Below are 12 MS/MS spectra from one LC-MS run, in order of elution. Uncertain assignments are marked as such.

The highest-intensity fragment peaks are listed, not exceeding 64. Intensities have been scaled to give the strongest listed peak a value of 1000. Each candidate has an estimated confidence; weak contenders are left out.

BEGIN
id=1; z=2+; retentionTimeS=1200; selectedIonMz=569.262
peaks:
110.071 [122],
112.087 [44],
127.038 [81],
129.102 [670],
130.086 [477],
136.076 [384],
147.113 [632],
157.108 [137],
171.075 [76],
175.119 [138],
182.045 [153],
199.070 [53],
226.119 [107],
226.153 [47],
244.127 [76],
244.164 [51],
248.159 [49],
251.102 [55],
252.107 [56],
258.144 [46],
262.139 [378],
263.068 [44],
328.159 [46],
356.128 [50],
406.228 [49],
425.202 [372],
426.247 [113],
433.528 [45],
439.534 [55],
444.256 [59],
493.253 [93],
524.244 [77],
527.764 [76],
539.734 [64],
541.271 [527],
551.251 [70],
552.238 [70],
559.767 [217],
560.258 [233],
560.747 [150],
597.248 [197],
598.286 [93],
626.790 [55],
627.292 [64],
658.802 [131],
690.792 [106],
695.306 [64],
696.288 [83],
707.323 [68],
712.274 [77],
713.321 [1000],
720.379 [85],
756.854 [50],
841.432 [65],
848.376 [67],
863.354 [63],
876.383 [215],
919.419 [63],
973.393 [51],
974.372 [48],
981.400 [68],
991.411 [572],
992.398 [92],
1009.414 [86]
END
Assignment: RPTAN(deam)GDYDK - very strong, 99%
Labelled peaks: 713.321 -> b7, 129.102 -> y1-H2O, 147.113 -> y1, 991.411 -> b9, 541.271 -> b5, 130.086 -> y1-NH3, 136.076 -> Y immonium, 262.139 -> y2, 425.202 -> y3, 560.258 -> precursor-H2O++, 876.383 -> b8, 597.248 -> y5, 560.747 -> precursor-NH3++, 426.247 -> b4, 696.288 -> b7-NH3, 524.244 -> b5-NH3, 712.274 -> y6, 244.127 -> y2-H2O, 695.306 -> b7-H2O, 973.393 -> b9-H2O, 112.087 -> R-NH3 immonium

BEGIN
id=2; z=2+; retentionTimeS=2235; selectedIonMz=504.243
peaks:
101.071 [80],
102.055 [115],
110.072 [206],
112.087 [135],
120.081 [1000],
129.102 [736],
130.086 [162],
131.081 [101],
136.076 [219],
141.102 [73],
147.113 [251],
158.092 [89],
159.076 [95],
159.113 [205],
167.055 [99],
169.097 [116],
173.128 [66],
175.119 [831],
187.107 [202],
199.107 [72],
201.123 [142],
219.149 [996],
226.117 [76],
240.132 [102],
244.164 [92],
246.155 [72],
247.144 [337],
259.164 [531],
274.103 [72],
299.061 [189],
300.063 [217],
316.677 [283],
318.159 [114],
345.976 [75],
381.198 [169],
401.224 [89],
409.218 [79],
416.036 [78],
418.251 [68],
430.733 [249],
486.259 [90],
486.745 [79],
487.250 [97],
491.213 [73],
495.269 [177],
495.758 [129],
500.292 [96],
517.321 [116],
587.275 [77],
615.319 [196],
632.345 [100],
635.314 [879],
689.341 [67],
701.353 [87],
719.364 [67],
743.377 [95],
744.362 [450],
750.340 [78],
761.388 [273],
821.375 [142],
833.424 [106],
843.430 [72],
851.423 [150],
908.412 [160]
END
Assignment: VSADP(ox)EFAR - weak, 55%
Labelled peaks: 120.081 -> F immonium, 635.314 -> y5, 175.119 -> y1, 159.113 -> a2, 187.107 -> b2, 908.412 -> y8, 821.375 -> y7, 112.087 -> R-NH3 immonium, 169.097 -> b2-H2O, 102.055 -> E immonium, 318.159 -> y5++, 240.132 -> b3-H2O, 158.092 -> y1-NH3, 750.340 -> y6, 274.103 -> int SAD, 246.155 -> y2

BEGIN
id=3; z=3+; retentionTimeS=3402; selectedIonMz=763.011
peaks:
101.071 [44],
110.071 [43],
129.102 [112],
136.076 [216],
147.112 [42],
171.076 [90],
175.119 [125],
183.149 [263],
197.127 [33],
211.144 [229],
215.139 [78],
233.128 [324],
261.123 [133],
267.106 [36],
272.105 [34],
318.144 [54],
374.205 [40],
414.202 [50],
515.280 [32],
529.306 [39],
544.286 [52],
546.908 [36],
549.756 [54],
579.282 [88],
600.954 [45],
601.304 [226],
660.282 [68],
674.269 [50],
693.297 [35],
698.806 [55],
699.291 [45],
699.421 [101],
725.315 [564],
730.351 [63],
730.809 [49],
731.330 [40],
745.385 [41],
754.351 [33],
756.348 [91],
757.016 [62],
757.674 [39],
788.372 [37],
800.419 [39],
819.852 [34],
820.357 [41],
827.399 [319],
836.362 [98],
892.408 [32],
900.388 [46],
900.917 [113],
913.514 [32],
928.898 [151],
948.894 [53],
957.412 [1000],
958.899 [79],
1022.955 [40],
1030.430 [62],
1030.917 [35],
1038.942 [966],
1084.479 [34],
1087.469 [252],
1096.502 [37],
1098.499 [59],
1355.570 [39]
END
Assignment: LPYGGQC(cam)RPC(cam)PC(pam)PEGPGSQR - moderate, 75%
Labelled peaks: 957.412 -> y17++, 1038.942 -> y18++, 725.315 -> y19+++, 233.128 -> int PY-CO, 827.399 -> y8, 183.149 -> a2, 1087.469 -> y19++, 211.144 -> b2, 601.304 -> y6, 136.076 -> Y immonium, 928.898 -> y16++, 261.123 -> int PY, 175.119 -> y1, 836.362 -> y14++, 756.348 -> y13++, 730.351 -> y7, 1030.430 -> y18-NH3++, 1098.499 -> y10, 549.756 -> y10++, 318.144 -> int PYG, 948.894 -> y17-NH3++, 544.286 -> y5, 414.202 -> y8++, 730.809 -> b12++, 900.388 -> y15++, 101.071 -> Q immonium, 374.205 -> b3, 1355.570 -> y12, 272.105 -> int PC(pam)

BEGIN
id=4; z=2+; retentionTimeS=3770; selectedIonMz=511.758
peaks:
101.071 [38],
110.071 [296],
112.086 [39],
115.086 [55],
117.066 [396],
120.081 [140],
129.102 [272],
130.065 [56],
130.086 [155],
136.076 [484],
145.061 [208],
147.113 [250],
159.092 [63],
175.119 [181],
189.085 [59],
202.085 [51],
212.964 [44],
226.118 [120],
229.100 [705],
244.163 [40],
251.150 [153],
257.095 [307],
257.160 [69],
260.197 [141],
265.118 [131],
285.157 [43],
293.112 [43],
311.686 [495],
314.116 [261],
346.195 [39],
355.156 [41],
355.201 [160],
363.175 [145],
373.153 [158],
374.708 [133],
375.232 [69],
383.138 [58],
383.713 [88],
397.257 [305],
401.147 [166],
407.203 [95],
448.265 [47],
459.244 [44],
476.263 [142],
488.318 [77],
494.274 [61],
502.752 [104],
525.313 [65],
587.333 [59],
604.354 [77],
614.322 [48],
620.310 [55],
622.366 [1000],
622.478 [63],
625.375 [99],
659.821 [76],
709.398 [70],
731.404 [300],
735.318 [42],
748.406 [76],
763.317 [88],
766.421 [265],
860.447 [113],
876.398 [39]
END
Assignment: C(pyrocam)LGSPQHLK - moderate, 75%
Labelled peaks: 622.366 -> y5, 229.100 -> a2, 311.686 -> y5++, 117.066 -> int GS-CO, 257.095 -> b2, 397.257 -> y3, 110.071 -> H immonium, 129.102 -> y1-H2O, 766.421 -> y7, 314.116 -> b3, 147.113 -> y1, 145.061 -> int GS, 401.147 -> b4, 355.201 -> y6++, 373.153 -> b7-H2O++, 130.086 -> y1-NH3, 251.150 -> int HL, 363.175 -> int PQH, 476.263 -> int PQHL, 260.197 -> y2, 374.708 -> y7-H2O++, 226.118 -> int PQ, 502.752 -> precursor-H2O++, 763.317 -> b7, 383.713 -> y7++, 748.406 -> y7-H2O, 709.398 -> y6, 525.313 -> y4, 383.138 -> b4-H2O, 735.318 -> a7, 876.398 -> b8, 346.195 -> y6-H2O++, 101.071 -> Q immonium

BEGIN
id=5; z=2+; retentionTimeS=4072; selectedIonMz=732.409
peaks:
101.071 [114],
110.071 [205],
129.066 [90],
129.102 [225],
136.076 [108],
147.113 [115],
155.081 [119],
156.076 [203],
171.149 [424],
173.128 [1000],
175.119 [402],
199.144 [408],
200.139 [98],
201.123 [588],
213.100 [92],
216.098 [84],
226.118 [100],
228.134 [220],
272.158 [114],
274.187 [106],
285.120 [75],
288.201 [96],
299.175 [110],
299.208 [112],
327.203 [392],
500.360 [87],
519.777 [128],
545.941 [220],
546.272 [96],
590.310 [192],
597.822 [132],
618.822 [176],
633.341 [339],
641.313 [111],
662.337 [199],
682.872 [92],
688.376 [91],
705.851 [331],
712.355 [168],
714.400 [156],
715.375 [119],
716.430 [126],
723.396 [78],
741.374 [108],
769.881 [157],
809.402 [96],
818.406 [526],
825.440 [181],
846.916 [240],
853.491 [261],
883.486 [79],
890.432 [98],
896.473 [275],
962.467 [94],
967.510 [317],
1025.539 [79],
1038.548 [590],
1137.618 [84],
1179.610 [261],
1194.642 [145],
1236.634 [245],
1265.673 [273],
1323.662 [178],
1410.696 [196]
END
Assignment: VVAGVAAALAH(cam)KYH - weak, 40%; VVAGVAAALAHK(cam)YH - very weak, 25%; VVAGVAAALAHKYH(cam) - very weak, 10%
Same sequence; the site is what is uncertain.
Labelled peaks, assuming the first: 1038.548 -> y9, 171.149 -> a2, 199.144 -> b2, 327.203 -> b4, 633.341 -> y12++, 967.510 -> y8, 896.473 -> y7, 1265.673 -> y12, 228.134 -> int VAG, 110.071 -> H immonium, 156.076 -> y1, 825.440 -> y6, 712.355 -> y5, 1194.642 -> y11, 597.822 -> y11++, 519.777 -> y9++, 299.208 -> a4, 641.313 -> y4, 136.076 -> Y immonium, 682.872 -> y13++, 1137.618 -> y10

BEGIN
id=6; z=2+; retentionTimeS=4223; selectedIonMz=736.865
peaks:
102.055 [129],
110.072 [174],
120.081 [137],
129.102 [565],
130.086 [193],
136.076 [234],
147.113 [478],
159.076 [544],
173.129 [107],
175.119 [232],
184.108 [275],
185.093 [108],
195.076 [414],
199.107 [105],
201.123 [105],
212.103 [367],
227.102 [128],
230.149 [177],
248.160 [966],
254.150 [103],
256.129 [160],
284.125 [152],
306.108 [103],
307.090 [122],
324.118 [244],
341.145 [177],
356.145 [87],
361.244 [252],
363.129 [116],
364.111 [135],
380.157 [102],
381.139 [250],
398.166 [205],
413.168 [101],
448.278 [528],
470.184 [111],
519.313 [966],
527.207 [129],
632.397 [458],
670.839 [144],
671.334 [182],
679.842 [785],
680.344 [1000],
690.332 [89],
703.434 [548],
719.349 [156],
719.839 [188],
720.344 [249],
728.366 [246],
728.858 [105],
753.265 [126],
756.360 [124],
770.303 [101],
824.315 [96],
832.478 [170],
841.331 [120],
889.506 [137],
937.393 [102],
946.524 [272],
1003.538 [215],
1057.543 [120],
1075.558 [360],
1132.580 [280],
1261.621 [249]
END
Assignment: NPE(cam)ENEAIASITK - moderate, 70%
Labelled peaks: 680.344 -> y12++ 13C, 248.160 -> y2, 519.313 -> y5, 679.842 -> y12++, 129.102 -> y1-H2O, 703.434 -> y7, 159.076 -> int AS, 448.278 -> y4, 147.113 -> y1, 632.397 -> y6, 195.076 -> b2-NH3, 212.103 -> b2, 1075.558 -> y10, 184.108 -> a2, 946.524 -> y9, 361.244 -> y3, 381.139 -> b3-NH3, 1261.621 -> y11, 398.166 -> b3, 130.086 -> y1-NH3, 671.334 -> y12-NH3++, 230.149 -> y2-H2O, 832.478 -> y8, 256.129 -> int PE(cam)-CO, 284.125 -> int PE(cam), 670.839 -> y12-H2O++, 527.207 -> b4, 102.055 -> E immonium, 753.265 -> b6-NH3, 1057.543 -> y10-H2O, 841.331 -> b7, 173.129 -> int SI-CO, 201.123 -> int SI, 380.157 -> b3-H2O, 937.393 -> b8-NH3, 413.168 -> int PE(cam)E

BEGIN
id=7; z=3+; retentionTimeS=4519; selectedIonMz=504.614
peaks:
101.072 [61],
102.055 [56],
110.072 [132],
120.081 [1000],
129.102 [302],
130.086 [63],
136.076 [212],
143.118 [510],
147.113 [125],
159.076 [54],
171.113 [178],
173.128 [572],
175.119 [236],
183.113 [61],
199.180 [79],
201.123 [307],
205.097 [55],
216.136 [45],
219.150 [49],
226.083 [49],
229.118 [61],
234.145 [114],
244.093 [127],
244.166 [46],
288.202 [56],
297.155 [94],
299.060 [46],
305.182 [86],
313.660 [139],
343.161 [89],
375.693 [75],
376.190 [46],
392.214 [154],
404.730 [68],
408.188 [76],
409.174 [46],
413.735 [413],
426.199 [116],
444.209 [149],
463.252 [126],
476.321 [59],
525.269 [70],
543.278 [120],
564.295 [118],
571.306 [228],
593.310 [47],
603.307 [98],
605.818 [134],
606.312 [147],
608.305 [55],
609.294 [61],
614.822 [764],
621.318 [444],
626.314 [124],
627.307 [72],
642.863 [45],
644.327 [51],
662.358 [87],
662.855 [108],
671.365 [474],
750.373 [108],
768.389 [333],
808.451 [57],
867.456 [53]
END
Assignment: GLLSSLDH(cam)TSIRR - very weak, 35%
Labelled peaks: 614.822 -> y10++, 143.118 -> a2, 671.365 -> y11++, 413.735 -> y6++, 175.119 -> y1, 571.306 -> y9++, 171.113 -> b2, 606.312 -> y10-NH3++, 605.818 -> y10-H2O++, 110.072 -> H immonium, 662.855 -> y11-NH3++, 662.358 -> y11-H2O++, 404.730 -> y6-H2O++, 808.451 -> y6-H2O

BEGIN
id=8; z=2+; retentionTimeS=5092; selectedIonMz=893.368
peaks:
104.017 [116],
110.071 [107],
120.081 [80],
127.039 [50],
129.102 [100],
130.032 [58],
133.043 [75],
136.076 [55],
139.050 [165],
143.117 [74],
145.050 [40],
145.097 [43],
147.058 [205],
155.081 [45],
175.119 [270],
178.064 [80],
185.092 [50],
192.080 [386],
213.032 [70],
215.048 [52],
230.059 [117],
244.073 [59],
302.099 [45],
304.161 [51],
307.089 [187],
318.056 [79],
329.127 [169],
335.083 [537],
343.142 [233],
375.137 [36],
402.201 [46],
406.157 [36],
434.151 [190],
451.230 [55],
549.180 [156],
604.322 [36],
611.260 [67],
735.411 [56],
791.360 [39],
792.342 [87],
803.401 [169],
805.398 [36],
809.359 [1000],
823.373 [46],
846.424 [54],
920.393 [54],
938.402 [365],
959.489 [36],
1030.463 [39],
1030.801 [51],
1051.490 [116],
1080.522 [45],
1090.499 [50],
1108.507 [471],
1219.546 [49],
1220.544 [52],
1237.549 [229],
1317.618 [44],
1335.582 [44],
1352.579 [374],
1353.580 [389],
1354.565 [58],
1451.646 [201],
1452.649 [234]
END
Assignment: C(pam)C(cam)VDEGLEPTC(cam)FER - strong, 90%
Labelled peaks: 809.359 -> y6, 335.083 -> b2, 1108.507 -> y9, 1353.580 -> y11 13C, 1352.579 -> y11, 938.402 -> y7, 175.119 -> y1, 1452.649 -> y12 13C, 1237.549 -> y10, 147.058 -> a1, 1451.646 -> y12, 434.151 -> b3, 307.089 -> a2, 549.180 -> b4, 1051.490 -> y8, 120.081 -> F immonium, 133.043 -> C(cam) immonium, 611.260 -> y4, 451.230 -> y3, 920.393 -> y7-H2O, 1220.544 -> y10-H2O 13C, 304.161 -> y2, 1090.499 -> y9-H2O, 1219.546 -> y10-H2O, 302.099 -> int DEG, 406.157 -> a3

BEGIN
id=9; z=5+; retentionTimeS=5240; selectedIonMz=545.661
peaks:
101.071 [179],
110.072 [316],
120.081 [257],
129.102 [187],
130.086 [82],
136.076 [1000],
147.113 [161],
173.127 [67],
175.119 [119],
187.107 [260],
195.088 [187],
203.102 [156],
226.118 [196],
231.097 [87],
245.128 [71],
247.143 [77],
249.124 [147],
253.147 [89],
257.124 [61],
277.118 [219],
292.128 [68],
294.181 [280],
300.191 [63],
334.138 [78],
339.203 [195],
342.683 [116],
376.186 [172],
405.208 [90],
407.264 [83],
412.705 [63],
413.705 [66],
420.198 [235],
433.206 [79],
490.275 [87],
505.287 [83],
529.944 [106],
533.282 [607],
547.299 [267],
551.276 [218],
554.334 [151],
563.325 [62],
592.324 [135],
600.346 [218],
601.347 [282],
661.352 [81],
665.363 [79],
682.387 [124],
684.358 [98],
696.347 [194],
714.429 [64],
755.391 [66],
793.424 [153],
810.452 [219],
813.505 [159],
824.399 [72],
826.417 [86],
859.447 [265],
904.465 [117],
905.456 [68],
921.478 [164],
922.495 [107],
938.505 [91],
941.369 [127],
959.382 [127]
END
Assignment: LGDHGYDNSLPSM(ox)HPFLAAHGPAFR via the M+1 peak - moderate, 65%; LGDHGYDNSLP(ox)SMHPFLAAHGPAFR via the M+1 peak - very weak, 15%; LGDHGYDNSLPSMH(ox)PFLAAHGPAFR via the M+1 peak - very weak, 5%
Same sequence; the site is what is uncertain.
Labelled peaks, assuming the first: 136.076 -> Y immonium, 110.072 -> H immonium, 547.299 -> y5, 120.081 -> F immonium, 551.276 -> y15+++, 226.118 -> int GPA, 592.324 -> y11++, 959.382 -> b9, 941.369 -> b9-H2O, 175.119 -> y1, 342.683 -> y6++, 922.495 -> y9-NH3, 684.358 -> y6, 405.208 -> y8-NH3++, 490.275 -> y4, 755.391 -> y7

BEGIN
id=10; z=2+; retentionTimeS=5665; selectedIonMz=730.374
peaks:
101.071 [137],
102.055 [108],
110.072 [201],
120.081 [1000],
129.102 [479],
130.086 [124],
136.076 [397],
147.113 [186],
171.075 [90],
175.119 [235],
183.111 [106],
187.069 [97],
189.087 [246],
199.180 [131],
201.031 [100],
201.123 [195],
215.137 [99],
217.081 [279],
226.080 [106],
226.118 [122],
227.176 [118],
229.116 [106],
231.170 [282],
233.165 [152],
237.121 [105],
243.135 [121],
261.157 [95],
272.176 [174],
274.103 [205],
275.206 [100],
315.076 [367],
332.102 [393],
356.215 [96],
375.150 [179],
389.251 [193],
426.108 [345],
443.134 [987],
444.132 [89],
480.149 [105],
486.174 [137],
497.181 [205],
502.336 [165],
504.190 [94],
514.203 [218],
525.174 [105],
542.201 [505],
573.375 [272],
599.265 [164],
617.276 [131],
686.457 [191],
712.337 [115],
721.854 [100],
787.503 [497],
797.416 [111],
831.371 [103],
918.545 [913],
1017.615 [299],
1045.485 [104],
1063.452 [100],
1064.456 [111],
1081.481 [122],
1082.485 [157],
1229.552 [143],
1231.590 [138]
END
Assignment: C(pyrocam)GNQVMTLALNKK - moderate, 75%
Labelled peaks: 443.134 -> b4, 918.545 -> y8, 542.201 -> b5, 787.503 -> y7, 129.102 -> y1-H2O, 315.076 -> b3, 426.108 -> b4-NH3, 1017.615 -> y9, 573.375 -> y5, 389.251 -> y3, 686.457 -> y6, 147.113 -> y1, 502.336 -> y4, 101.071 -> Q immonium, 130.086 -> y1-NH3, 525.174 -> b5-NH3, 721.854 -> precursor-NH3++, 275.206 -> y2, 201.031 -> b2

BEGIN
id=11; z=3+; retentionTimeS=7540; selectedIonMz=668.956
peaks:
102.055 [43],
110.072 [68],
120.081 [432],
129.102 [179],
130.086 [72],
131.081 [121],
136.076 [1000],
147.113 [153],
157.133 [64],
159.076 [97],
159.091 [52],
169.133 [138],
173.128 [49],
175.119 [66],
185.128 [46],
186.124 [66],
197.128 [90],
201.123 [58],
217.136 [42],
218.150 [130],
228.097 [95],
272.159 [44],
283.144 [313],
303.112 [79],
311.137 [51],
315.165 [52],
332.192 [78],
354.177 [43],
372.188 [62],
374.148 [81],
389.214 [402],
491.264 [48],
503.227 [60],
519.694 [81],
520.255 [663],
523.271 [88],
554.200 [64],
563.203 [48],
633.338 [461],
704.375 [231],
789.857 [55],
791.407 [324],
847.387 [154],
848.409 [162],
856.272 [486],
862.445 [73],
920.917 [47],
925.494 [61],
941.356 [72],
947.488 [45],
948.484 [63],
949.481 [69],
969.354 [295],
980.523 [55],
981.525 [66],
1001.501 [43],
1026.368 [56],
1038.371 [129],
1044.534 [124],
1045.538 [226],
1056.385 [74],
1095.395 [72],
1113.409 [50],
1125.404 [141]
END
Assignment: YFDSFGDLSSASAIMGNAK, carrying an aluminium ion in place of three protons (+23.958 Da) at an undetermined site - strong, 90%
Labelled peaks: 136.076 -> Y immonium, 520.255 -> y5, 856.272 -> b7, 633.338 -> y6, 120.081 -> F immonium, 389.214 -> y4, 791.407 -> y8, 283.144 -> a2, 969.354 -> b8, 704.375 -> y7, 129.102 -> y1-H2O, 147.113 -> y1, 1125.404 -> b10-H2O, 218.150 -> y2, 1038.371 -> b9-H2O, 131.081 -> int SA-CO, 159.076 -> int SA, 374.148 -> int MGNA, 303.112 -> int MGN, 332.192 -> y3, 1056.385 -> b9, 862.445 -> y9, 941.356 -> a8, 130.086 -> y1-NH3, 949.481 -> y10, 157.133 -> int AI-CO, 372.188 -> y4-NH3, 503.227 -> y5-NH3, 201.123 -> y2-NH3, 315.165 -> y3-NH3, 311.137 -> b2, 185.128 -> int AI, 272.159 -> int SAI

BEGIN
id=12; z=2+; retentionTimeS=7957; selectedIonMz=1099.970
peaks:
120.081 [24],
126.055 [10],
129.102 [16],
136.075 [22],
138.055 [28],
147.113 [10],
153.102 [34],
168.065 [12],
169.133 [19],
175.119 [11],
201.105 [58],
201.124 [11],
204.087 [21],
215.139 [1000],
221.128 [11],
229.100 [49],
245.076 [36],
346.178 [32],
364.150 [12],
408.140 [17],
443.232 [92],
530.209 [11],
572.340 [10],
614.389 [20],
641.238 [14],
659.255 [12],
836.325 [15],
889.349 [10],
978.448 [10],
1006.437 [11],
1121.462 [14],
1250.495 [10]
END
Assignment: VTFDEEN(deam)GLDEYDEVPMPV - strong, 85%
Labelled peaks: 215.139 -> y2, 443.232 -> y4, 201.105 -> int PM-CO, 229.100 -> int PM, 245.076 -> int DE, 346.178 -> y3, 120.081 -> F immonium, 136.075 -> Y immonium, 408.140 -> int DEY, 836.325 -> b7, 1121.462 -> b10, 364.150 -> int TFD, 201.124 -> b2, 1006.437 -> b9, 1250.495 -> b11

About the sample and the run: The sample under study is from Mus musculus. The sample: genotype: wild type; material: lung; extract: integral membrane fraction (carbonate-extracted); time: adult. For digestion, trypsin was used.